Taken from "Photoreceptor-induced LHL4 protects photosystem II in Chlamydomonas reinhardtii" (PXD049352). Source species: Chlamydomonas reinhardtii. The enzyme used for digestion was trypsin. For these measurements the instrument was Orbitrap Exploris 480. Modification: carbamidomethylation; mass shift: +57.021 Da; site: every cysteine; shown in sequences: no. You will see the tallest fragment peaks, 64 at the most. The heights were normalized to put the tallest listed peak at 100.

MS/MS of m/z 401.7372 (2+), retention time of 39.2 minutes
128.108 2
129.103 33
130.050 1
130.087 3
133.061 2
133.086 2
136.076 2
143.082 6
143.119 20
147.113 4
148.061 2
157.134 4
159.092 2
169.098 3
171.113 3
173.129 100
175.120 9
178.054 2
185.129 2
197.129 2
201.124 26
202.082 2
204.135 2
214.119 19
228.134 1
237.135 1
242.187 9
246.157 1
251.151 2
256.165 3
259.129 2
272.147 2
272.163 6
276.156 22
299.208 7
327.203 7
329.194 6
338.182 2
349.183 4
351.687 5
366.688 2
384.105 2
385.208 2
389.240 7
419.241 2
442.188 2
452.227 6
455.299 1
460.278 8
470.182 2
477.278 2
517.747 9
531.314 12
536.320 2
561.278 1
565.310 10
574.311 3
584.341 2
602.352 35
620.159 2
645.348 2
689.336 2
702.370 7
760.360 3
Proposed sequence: SLAAALKE
Confidence: confident, 99%
PTMs: none; Elemental formula: C35H63N9O12; Monoisotopic mass: 801.4596 Da; Bond coverage: 6 of 7; Order taken from the database: S1-L2
Annotation: a2 = 173.13; y6 = 602.35; b2 = 201.12; y2 = 276.16; int. AAA = 214.12; y5 = 531.31; int. LK = 242.19; y4 = 460.28; int. LAAA = 327.20; y3 = 389.24; b3 = 272.16; int. AA = 143.08; int. LA-CO = 157.13; int. LAA = 256.17; int. LA = 185.13; y1 = 148.06; y2-NH3 = 259.13; y6-H2O = 584.34; y1-H2O = 130.05
Likely also present: GLGGSMHIYNR, 3+, precursor 402.20. Ions: b2 = 171.11; y1 = 175.12; b3 = 228.13; y3 = 452.23; y4 = 565.31; y5 = 702.37